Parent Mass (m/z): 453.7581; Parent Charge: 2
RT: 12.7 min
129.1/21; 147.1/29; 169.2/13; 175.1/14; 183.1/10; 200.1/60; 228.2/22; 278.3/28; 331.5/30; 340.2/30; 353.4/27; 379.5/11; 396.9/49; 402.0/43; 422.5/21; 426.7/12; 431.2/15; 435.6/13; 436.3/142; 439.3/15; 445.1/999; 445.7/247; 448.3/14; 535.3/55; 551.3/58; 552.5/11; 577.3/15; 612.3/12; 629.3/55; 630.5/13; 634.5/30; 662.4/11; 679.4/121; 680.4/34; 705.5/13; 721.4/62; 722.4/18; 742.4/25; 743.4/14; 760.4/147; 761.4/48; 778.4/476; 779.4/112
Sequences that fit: {"KGSVSGLMK": "99%"}
PTMs: none | Calculated monoisotopic mass: 905.5004 Da | Mass error: +1.3 ppm | Explained intensity: 72% | Backbone bonds with an ion: 6 of 8 | Protein's organism: Staphylococcus aureus | Precursor neutral mass: 905.502 Da | Order not fixed by the main ion series: S5-L7
Peak annotations: 445.1 is parent-H2O++, 778.4 is y8, 445.7 is parent-NH3++, 760.4 is b8, 779.4 is y8 isotope, 721.4 is y7, 629.3 is b7, 535.3 is y5, 634.5 is y6, 147.1 is y1, 278.3 is y2, 742.4 is b8-H2O, 129.1 is y1-H2O, 722.4 is y7 isotope, 630.5 is b7 isotope

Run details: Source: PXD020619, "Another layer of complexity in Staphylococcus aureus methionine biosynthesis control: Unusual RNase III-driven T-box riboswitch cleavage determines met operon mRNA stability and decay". The origin of the sample is Staphylococcus aureus subsp. aureus str. Newman. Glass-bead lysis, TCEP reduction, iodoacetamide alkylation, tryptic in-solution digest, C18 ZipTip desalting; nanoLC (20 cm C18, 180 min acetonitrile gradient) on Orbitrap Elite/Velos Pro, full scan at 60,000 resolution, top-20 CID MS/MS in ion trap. Sample conditions: strain: Newman; material: cells; medium: chemically defined medium without methionine; treatment: methionine addition after methionine deprivation; dose: 10 mM methionine; time: 240 min after methionine addition; method: Orbitrap Elite, label-free. Proteins were proteolysed with trypsin. Method used for fragmentation: CID. Expect fragment mass errors of up to 0.5 m/z.